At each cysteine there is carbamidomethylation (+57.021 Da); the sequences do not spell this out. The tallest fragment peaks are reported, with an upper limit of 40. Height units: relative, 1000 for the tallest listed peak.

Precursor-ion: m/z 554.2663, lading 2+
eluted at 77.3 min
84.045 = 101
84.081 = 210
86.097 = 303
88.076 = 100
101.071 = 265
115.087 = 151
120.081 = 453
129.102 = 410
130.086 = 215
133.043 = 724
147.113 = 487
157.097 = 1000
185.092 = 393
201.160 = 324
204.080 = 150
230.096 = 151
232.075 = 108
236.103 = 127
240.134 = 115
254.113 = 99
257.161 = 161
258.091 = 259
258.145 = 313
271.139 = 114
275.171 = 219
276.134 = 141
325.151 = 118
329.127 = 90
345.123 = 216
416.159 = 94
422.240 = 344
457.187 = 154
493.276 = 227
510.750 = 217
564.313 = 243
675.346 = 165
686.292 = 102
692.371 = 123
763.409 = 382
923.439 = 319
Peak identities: a2 at 157.097; immonium C(cam) at 133.043; y1 at 147.113; immonium F at 120.081; y1-18 at 129.102; b2 at 185.092; y7 at 763.409; y3 at 422.240; y8 at 923.439; y2-17 at 258.145; immonium Q at 101.071; int. PC at 258.091; y5 at 564.313; y4 at 493.276; y2 at 275.171; y9^2 at 510.750; b3 at 345.123; y1-17 at 130.086; immonium K-17 at 84.081; y6-17 at 675.346; y2-18 at 257.161; int. PCAQ at 457.187; int. PC-28 at 230.096; int. CA-28 at 204.080; int. FQ at 276.134; y6 at 692.371; int. AQA at 271.139; int. CA at 232.075; b7 at 686.292; immonium Q-17 at 84.045; b4 at 416.159; int. PCA at 329.127
Ranked matches:
1) SPCAQAAFQK	99%
Modifications: only the fixed ones | Theoretical neutral mass: 1106.5179 Da | Matched intensity: 86% | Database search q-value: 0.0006 | Protein match: Globin a4 (Hbb, A6I7B6) | Protein positions: 124-133 | Organism: Rattus norvegicus | Precursor neutral mass: 1106.518 Da

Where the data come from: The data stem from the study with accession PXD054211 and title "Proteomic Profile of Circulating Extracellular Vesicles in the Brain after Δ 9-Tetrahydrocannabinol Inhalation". Source species: Rattus norvegicus. Conditions of this sample: strain: Wistar; material: cerebrospinal fluid extracellular vesicles; extract: size-exclusion EV isolation, RIPA lysis, tryptic digest. Proteins were proteolysed with trypsin. Instrument for these spectra: Q Exactive HF-X.